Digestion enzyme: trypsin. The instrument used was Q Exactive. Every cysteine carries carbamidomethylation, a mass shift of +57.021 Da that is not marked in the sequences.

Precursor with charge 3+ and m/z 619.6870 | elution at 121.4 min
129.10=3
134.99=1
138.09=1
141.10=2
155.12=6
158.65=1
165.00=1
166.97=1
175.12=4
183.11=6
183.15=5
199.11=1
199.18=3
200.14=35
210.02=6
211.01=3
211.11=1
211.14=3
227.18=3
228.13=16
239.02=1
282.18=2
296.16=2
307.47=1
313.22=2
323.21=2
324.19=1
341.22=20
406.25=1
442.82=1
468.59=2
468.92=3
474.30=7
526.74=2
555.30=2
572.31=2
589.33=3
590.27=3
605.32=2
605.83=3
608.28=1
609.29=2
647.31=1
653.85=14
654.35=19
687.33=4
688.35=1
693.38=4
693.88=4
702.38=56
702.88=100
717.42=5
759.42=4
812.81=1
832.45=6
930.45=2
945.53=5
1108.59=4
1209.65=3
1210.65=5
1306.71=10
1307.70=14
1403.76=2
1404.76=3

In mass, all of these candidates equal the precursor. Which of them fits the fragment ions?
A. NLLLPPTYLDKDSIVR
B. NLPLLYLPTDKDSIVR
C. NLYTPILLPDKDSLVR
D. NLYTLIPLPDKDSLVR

NLLLPPTYLDKDSIVR (A). The number of matched b and y ions is 15 for A, 8 for B, 7 for C and 7 for D.

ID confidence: 0.99
Fragment matches: 175.12 -> y1; 183.15 -> int LP-CO; 199.11 -> int PT; 199.18 -> int LL-CO; 200.14 -> a2; 211.11 -> b2-NH3; 211.14 -> int LP; 227.18 -> int LL; 228.13 -> b2; 296.16 -> int PPT; 313.22 -> a3; 323.21 -> b3-H2O; 324.19 -> b3-NH3; 341.22 -> b3; 474.30 -> y4; 572.31 -> y5-NH3; 589.33 -> y5; 605.32 -> y10++; 605.83 -> y10++ M+1; 653.85 -> y11++; 654.35 -> y11++ M+1; 687.33 -> int PPTYLD; 693.38 -> y12-H2O++; 693.88 -> y12-NH3++; 702.38 -> y12++; 717.42 -> y6; 832.45 -> y7; 945.53 -> y8; 1108.59 -> y9; 1209.65 -> y10; 1210.65 -> y10 M+1; 1306.71 -> y11; 1307.70 -> y11 M+1; 1403.76 -> y12